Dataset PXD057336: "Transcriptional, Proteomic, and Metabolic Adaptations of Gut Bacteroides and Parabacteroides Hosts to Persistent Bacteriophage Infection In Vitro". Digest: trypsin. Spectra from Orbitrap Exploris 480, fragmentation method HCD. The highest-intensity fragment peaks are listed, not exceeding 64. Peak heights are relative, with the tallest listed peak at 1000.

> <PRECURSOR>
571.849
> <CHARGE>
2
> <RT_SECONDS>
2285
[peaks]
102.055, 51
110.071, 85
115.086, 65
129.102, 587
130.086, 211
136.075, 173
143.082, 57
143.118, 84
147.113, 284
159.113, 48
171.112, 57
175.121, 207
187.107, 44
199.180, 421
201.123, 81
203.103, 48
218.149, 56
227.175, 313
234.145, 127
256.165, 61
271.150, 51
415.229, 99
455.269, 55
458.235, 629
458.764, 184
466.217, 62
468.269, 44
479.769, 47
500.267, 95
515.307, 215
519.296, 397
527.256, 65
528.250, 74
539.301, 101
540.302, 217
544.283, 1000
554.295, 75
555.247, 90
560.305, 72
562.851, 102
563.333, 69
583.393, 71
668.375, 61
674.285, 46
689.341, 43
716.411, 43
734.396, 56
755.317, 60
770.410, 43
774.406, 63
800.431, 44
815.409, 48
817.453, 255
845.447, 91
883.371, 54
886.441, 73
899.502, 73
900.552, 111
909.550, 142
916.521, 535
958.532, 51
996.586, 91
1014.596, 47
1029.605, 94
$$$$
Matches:
* LLVTRPTQSK: confident
Molecular formula: C50H91N15O15; Calculated mass: 1141.6819 Da; Matched intensity: 43%; Cleavages seen: 7 of 9; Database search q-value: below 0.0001; Measured neutral mass: 1141.683 Da; Stretches of unproven order: P6-Q8
Peak annotations:
  129.102 y(1)-H2O
  916.521 y(8)
  199.180 a(2)
  227.175 b(2)
  147.113 y(1)
  817.453 y(7)
  515.307 y(9)++
  130.086 y(1)-NH3
  458.764 y(8)++
  909.550 b(8)
  234.145 y(2)
  1029.605 y(9)
  996.586 b(9)
  899.502 y(8)-NH3
  560.305 y(5)
  583.393 b(5)
  563.333 precursor-NH3++
  800.431 y(7)-NH3
  716.411 y(6)
Likely interfering peptide: AALAM(ox)HAELAK, charge 2, m/z 571.31; its peaks: b(2) 143.082, y(2) 218.149, b(3) 256.165, y(6) 668.375, y(7) 815.409, y(8) 886.441